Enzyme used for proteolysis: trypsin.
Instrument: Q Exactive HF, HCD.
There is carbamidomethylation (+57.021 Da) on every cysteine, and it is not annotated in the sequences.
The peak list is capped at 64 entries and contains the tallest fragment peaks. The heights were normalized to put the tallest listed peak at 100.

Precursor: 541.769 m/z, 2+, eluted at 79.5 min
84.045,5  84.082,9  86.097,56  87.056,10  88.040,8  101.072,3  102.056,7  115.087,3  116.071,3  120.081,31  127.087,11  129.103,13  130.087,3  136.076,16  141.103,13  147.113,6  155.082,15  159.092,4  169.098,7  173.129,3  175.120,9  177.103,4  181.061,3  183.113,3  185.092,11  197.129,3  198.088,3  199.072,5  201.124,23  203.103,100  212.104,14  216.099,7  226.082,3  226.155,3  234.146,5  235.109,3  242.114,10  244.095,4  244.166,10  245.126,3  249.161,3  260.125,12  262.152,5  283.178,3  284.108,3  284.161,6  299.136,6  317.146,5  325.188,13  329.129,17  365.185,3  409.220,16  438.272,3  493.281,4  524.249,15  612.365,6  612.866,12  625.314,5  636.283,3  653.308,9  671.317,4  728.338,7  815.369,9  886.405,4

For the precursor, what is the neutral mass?
First m/z − 1.00728, then × 2: 1081.523 Da.

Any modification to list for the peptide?
Nope.

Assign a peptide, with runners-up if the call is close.
1. CPAPNLLGGPS - 0.99

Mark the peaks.
imm(L/I) 86.097, imm(N) 87.056, y1-H2O 88.040, y2-H2O 185.092, y2 203.103, GGP internal 212.104, y3-H2O 242.114, y3 260.125, y4-H2O 299.136, y4 317.146, PNL internal 325.188, b3 329.129, PNLL internal 438.272, PAPNL internal 493.281, a6 625.314, b6-NH3 636.283, b6 653.308